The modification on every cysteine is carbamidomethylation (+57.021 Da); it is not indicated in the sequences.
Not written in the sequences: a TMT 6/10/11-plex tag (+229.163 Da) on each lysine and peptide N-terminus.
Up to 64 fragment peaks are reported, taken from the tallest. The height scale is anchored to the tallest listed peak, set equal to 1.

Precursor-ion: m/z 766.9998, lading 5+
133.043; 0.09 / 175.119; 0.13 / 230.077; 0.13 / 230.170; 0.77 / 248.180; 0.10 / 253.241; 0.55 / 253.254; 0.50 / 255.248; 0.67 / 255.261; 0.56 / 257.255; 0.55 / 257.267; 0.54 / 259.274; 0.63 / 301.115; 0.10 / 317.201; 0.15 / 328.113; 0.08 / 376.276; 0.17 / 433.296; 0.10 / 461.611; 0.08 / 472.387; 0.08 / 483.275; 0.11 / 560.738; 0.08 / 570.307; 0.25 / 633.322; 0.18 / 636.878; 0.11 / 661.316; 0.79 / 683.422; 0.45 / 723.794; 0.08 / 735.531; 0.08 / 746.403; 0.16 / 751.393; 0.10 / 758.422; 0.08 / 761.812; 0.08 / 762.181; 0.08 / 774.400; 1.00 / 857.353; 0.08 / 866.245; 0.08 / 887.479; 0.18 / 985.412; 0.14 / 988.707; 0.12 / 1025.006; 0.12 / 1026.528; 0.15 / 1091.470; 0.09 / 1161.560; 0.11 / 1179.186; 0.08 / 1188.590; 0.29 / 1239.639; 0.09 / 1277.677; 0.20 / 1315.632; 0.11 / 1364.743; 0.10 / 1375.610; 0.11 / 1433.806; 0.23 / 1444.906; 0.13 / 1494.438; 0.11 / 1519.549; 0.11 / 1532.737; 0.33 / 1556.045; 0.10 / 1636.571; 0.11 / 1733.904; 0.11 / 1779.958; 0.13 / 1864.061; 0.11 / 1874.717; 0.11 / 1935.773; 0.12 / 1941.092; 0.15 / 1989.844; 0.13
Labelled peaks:
376.276: y1 +K
751.393: y4 +QCS
1433.806: y8
317.201: b1 +S
661.316: b4 +PSC
774.400: b5 +L
887.479: b6 +L
483.275: b3-H2O
633.322: a4
746.403: a5
301.115: internal ADN
328.113: internal PDD
133.043: imm(C(cam))
230.170: whole tag
Suggested sequence: SPSCLLADNILPDDRCNVQPIKDQCSK [high]
PTMs: only the fixed ones; Molecular formula: C153[13C]12H275N42[15N]3O52S3; Monoisotopic mass: 3829.9734 Da; Matched intensity: 30%; Cleavages seen: 7 of 26; Neutral mass: 3829.963 Da; Stretches of unproven order: P2-C4, A7-Q19, P20-D23, Q24-S26

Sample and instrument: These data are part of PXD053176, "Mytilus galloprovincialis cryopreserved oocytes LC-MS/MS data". organism=Mytilus galloprovincialis. Conditions of this sample: material: oocytes; multiplexed conditions: seawater control, DMSO 1.5 M, ethylene glycol 1.5 M, each cryoprotectant with flash freezing or monitored slow freezing; fraction: 5. Digestion of the proteins employed trypsin. Measured on LTQ Orbitrap Elite.